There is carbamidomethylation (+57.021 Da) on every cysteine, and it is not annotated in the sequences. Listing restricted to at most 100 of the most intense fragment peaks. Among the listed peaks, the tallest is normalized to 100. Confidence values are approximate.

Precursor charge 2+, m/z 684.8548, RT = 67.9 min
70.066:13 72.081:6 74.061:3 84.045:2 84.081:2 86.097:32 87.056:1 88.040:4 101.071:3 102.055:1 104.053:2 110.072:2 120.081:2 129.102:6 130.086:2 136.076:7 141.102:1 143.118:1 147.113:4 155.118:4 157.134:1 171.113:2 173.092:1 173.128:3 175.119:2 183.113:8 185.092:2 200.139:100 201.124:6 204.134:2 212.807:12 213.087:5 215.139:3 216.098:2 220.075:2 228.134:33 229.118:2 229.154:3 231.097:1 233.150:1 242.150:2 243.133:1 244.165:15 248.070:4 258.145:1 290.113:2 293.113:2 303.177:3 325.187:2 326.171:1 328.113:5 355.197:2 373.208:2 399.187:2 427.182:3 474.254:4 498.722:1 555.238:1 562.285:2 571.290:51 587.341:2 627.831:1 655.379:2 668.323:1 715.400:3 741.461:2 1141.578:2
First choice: NLPDDVQITEPK - 99%
Modified residues: none | Backbone bonds with an ion: 10 of 11 | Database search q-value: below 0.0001 | Protein's organism: Cryptococcus neoformans | Stretches of unproven order: none
Annotation: 200.14 = a2, 571.29 = y10^2+, 228.13 = b2, 86.10 = immonium L/I, 244.17 = y2, 70.07 = immonium P, 129.10 = y1-H2O, 72.08 = immonium V, 213.09 = int PD, 328.11 = int PDD, 147.11 = y1, 88.04 = immonium D, 474.25 = y4, 215.14 = int IT, 101.07 = immonium Q, 715.40 = y6, 74.06 = immonium T, 427.18 = int PDDV, 587.34 = y5, 84.08 = immonium K-NH3, 325.19 = b3, 373.21 = y3, 130.09 = y1-NH3, 242.15 = int QI, 562.29 = y10-H2O^2+, 1141.58 = y10, 185.09 = int PD-CO, 355.20 = y3-H2O, 84.05 = immonium E-H2O, 627.83 = y11^2+, 326.17 = int LPD, 102.06 = immonium E, 87.06 = a1, 555.24 = b5, 668.32 = int PDDVQI, 231.10 = int TE

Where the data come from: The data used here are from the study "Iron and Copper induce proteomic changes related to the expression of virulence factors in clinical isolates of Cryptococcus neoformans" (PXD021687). The sample material stems from Cryptococcus neoformans VNI. Proteins were digested with trypsin. Mass spectrometer: Q Exactive HF.